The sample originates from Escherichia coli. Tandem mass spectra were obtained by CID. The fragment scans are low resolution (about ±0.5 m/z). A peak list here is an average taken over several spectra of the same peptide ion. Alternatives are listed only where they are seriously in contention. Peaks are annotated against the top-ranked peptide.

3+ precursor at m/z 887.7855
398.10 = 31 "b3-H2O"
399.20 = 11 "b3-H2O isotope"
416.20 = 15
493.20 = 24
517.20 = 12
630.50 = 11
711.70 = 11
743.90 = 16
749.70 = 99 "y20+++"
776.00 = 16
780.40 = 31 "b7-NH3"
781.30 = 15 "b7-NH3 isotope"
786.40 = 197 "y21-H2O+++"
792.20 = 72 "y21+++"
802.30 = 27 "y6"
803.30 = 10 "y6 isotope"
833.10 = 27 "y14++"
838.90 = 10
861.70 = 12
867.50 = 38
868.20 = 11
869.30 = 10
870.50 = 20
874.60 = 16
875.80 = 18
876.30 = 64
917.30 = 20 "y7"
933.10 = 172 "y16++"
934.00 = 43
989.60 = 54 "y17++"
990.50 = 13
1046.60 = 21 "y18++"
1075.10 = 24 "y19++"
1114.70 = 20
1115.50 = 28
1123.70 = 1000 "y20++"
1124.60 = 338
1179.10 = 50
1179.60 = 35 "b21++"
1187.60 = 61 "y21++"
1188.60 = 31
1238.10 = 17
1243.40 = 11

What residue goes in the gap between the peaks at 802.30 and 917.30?
Difference 115.00, in line with aspartate (D) (residue mass 115.03).

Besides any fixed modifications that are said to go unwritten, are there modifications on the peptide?
None.

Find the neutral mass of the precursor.
Neutral mass: 2660.335 Da; formula: (m/z − 1.00728) × 3.

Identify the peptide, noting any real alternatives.
WTQPGNIVTNGAYTLKDWVVNER, 99%

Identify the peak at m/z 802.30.
The identity of the m/z 802.30 peak is y6: the last 6 residues (WVVNER), charge 1+.

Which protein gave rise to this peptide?
Periplasmic oligopeptide-binding protein OppA (oppA, P23843), residues 205 to 227.

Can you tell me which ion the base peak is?
m/z 1123.70 is due to y20++, that is, the last 20 residues (PGNIVTNGAYTLKDWVVNER), charge 2+.

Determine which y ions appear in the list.
y6, y7, y14, y16, y17, y18, y19, y20 and y21.